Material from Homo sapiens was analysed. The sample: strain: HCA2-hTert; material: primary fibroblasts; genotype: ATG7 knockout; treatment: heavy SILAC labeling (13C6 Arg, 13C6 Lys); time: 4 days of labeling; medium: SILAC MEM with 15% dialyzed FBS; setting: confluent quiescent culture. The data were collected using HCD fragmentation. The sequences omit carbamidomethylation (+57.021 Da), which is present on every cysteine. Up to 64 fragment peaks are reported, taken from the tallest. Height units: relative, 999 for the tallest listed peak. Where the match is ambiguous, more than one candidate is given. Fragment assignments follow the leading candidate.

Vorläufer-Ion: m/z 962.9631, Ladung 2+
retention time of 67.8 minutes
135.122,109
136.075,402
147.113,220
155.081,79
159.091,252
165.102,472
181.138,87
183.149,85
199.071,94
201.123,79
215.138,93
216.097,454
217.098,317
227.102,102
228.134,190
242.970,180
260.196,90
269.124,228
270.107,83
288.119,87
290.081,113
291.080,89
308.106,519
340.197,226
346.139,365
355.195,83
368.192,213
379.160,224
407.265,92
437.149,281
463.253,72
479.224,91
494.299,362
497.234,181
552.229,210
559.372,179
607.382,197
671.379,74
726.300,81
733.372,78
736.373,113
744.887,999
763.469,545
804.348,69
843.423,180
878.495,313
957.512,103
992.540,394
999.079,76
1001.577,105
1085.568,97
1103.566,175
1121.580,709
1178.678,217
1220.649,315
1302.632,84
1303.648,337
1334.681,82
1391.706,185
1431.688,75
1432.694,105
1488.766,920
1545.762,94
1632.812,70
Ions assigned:
mz,ion
744.887,y14 2+
1488.766,y14
1121.580,y10
763.469,y7
308.106,b2
992.540,y9
494.299,y4
1220.649,y11
878.495,y8
437.149,b3
269.124,internal PGN
147.113,y1
368.192,internal PGNV
607.382,y5
1391.706,y13
497.234,internal PGNVE
1103.566,y10-H2O
290.081,internal CE
736.373,y14-NH3 2+
227.102,internal EP
407.265,y3
260.196,y2
1334.681,y12
201.123,internal LS
155.081,internal PG
First choice: FCEPGNVENN(deam)GVLSFIK [0.99]
Mods: deamidation on N10; Calculated mass: 1923.9037 Da; Bond coverage: 14 of 16; From protein: Tyrosine--tRNA ligase, cytoplasmic (YARS1, P54577); Position in protein: 249-265; Taxon: Homo sapiens; Precursor neutral mass: 1923.912 Da; Order taken from the database: F1-C2, G11-V12